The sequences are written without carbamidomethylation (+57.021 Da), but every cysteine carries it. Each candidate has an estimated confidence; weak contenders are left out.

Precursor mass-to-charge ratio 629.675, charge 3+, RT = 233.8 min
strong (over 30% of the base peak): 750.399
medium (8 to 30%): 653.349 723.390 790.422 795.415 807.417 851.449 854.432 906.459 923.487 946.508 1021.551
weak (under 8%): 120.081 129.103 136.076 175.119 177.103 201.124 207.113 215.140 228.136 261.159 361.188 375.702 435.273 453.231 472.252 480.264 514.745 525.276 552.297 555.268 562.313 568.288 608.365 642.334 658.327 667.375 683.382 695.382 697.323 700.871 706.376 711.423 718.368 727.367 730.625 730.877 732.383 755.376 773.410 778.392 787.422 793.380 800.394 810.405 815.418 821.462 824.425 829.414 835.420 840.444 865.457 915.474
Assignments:
y1: 175.119
y3: 453.231
y4: 552.297
y5: 653.349
y6: 750.399
y6^2: 375.702
y7: 851.449
y9: 1021.551
y14^2: 773.410
b9: 923.487
y6-18: 732.383
b7-17: 778.392
b9-17: 906.459
int(TV): 201.124
int(LT): 215.140
int(IN): 228.136
imm F: 120.081
Candidate peptides:
1. LLDPEINAGLTPTVFMR: 99%
Modifications: none
Calculated monoisotopic mass: 1885.9972 Da
Explained intensity: 51%
Protein: Uncharacterized protein (BN1205_049910, B9Q0N4)
Location: 95-111
Organism: Toxoplasma gondii
Residues whose order the peaks leave open: L1-D3, P4-A8, F15-M16

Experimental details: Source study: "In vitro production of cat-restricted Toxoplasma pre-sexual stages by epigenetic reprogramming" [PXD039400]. Organisms in this study: Homo sapiens and Toxoplasma gondii RH. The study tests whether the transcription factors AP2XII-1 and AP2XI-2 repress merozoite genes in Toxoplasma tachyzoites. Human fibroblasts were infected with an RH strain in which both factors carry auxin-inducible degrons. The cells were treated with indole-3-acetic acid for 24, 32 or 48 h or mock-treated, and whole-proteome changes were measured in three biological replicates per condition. Digestion of the proteins employed trypsin. The data come from Q Exactive HF.